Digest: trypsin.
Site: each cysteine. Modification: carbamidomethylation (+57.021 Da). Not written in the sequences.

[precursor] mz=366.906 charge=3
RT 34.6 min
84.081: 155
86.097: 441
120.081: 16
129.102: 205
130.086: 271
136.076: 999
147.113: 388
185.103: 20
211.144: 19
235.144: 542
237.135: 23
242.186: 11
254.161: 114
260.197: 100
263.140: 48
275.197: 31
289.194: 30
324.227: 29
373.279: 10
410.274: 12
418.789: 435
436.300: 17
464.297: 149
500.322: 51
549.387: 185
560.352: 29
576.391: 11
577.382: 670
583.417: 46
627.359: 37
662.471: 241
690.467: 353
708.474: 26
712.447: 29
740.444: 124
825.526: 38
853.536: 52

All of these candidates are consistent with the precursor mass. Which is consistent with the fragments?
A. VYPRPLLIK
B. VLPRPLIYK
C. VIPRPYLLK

Answer: A (VYPRPLLIK).

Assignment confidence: very high
Ion assignments: 147.113 y_1 +K; 260.197 y_2 +I; 373.279 y_3 +L; 583.417 y_5 +PL; 418.789 y_7^2 +PR; 500.322 y_8^2 +Y; 263.140 b_2 +VY; 129.102 y_1-18; 130.086 y_1-17; 242.186 y_2-18; 410.274 y_7-17^2; 235.144 a_2; 211.144 internal-PL; 254.161 internal-PR; 324.227 internal-PLL; 464.297 internal-PRPL; 577.382 internal-PRPLL; 690.467 internal-PRPLLI; 84.081 Imm-K-17; 86.097 Imm-L/I; 136.076 Imm-Y